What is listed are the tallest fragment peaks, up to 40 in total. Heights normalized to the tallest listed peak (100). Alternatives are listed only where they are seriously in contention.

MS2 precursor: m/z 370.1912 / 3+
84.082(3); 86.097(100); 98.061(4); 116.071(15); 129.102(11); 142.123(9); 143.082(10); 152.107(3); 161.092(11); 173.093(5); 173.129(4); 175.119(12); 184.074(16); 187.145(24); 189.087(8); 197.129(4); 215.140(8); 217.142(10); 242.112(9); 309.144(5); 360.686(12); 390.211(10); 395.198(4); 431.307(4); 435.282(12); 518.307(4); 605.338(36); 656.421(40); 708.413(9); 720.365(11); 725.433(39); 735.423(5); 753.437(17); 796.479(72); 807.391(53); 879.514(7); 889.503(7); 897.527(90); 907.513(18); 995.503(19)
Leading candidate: STISDSKNTR (secure)
Mods: none
Monoisotopic mass: 1107.5520 Da
Explained intensity: 36%
Bonds covered: 7 of 9
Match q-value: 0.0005
Observed mass: 1107.552 Da
Stretches of unproven order: S1-T2, N8-T9
Fragment annotation:
mz,ion
175.119,y1
390.211,y3
518.307,y4
605.338,y5
720.365,y6
360.686,y6++
807.391,y7
189.087,b2
395.198,y7-H2O++
161.092,a2
84.082,imm(K-NH3)
86.097,imm(L/I)

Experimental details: Species: Homo sapiens. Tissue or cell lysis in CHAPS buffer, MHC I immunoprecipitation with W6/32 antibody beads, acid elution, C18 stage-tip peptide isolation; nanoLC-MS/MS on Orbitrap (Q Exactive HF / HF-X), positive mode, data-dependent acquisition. The sample: extract: MHC class I immunoprecipitated peptides. No protease was used to prepare these peptides.